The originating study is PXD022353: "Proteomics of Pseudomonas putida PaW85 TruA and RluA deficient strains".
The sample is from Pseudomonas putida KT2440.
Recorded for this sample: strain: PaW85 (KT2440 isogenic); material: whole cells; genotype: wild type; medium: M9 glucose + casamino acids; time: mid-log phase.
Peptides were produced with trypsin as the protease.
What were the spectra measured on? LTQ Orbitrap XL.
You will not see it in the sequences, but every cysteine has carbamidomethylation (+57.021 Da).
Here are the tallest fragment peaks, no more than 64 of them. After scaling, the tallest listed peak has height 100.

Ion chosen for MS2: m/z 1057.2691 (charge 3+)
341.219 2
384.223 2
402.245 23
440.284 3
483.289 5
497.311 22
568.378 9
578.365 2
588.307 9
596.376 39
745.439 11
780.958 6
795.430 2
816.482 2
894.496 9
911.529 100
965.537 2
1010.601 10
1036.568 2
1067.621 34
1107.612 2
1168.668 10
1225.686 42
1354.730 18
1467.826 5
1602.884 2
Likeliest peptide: IVAGVGVPQISAIANVAAALEGTGVPLIADGGIR
Reliability: fairly confident
Chemical formula: C141H241N39O43
Theoretical neutral mass: 3168.7870 Da
Intensity explained: 90%
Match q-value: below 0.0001
Precursor neutral mass: 3168.785 Da
Assignments:
911.53	y9
1225.69	y13
596.38	b7
1067.62	y11
402.25	y4
497.31	b6
1354.73	y14
1168.67	y12
1010.60	y10
588.31	y6
894.50	y9-NH3
568.38	a7
1467.83	y15
440.28	b5
578.37	b7-H2O
341.22	b4